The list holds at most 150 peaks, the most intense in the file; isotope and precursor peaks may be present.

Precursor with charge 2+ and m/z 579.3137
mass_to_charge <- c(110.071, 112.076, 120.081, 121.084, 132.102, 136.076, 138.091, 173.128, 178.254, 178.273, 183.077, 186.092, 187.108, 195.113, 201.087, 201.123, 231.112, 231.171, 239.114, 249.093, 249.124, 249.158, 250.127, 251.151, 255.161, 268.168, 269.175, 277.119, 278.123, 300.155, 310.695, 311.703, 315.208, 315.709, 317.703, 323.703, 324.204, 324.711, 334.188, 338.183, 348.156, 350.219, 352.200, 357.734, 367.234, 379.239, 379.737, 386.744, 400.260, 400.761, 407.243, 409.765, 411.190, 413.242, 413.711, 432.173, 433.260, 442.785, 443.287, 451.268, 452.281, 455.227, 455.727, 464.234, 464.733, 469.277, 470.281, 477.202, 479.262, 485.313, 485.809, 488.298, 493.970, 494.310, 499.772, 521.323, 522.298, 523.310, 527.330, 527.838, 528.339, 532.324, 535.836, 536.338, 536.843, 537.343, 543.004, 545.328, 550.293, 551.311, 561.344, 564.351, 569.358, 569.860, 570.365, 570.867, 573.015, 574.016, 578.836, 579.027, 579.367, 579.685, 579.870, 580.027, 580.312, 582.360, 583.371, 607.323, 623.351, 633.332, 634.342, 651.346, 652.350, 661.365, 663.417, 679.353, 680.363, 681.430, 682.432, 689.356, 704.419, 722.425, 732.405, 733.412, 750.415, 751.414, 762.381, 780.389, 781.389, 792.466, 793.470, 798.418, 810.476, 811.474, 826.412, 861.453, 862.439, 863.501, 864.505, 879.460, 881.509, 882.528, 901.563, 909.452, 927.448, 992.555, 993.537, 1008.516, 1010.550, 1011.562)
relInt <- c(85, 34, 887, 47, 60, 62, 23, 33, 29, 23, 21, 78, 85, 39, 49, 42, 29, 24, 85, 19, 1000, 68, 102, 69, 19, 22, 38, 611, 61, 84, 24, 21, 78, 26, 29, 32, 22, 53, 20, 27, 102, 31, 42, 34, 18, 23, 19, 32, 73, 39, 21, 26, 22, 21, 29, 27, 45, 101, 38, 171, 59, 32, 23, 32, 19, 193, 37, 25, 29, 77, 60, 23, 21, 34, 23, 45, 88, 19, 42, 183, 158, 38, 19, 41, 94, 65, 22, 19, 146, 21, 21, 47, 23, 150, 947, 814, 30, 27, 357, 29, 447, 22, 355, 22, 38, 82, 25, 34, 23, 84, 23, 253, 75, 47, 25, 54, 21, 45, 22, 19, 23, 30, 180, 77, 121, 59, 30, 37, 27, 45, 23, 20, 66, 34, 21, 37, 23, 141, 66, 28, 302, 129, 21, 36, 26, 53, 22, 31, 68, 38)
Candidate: FEAEVLHTVL
Conf.: 99%
Other contenders: none
Modifications: none
Formula: C54H84N12O16
Calculated mass: 1156.6128 Da
Precursor error: +0.0 ppm
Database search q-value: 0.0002
Source protein: Cytoplasmic tRNA 2-thiolation protein 1 (CTU1, Q7Z7A3)
Residues: 34-43
Taxon: Homo sapiens
Order not fixed by the main ion series: none
Ion assignments: 110.071: imm. H, 120.081: imm. F, 121.084: imm. F isotope, 132.102: y1, 173.128: internal-TV-CO, 183.077: internal-EA-H2O, 201.087: internal-EA, 201.123: internal-TV, 231.171: y2, 239.114: internal-HT, 249.124: a2, 250.127: a2 isotope, 251.151: internal-LH, 277.119: b2, 278.123: b2 isotope, 300.155: internal-AEV, 334.188: internal-LHT-H2O, 338.183: internal-HTV, 348.156: b3, 350.219: internal-VLH, 352.200: internal-LHT, 413.242: internal-AEVL, 413.711: b7²⁺, 451.268: y4-H2O, 455.227: b8-H2O²⁺, 455.727: b8-H2O²⁺ isotope, 464.234: b8²⁺, 464.733: b8²⁺ isotope, 469.277: y4, 470.281: y4 isotope, 477.202: b4, 479.262: internal-EVLH, 564.351: y5-H2O, 582.360: y5, 663.417: y6-H2O, 681.430: y6, 682.432: y6 isotope, 689.356: b6, 792.466: y7-H2O, 793.470: y7-H2O isotope, 798.418: a7, 810.476: y7, 811.474: y7 isotope, 826.412: b7, 863.501: y8-H2O, 864.505: y8-H2O isotope, 881.509: y8, 909.452: b8-H2O, 927.448: b8, 992.555: y9-H2O, 1008.516: b9-H2O, 1010.550: y9, 1011.562: y9 isotope

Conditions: Source organism: Homo sapiens. Conditions of this sample: clinical group: acute myeloid leukemia; extract: HLA-bound peptides (immunoprecipitation). No protease digestion was performed before the peptides were measured. Fragmented by HCD.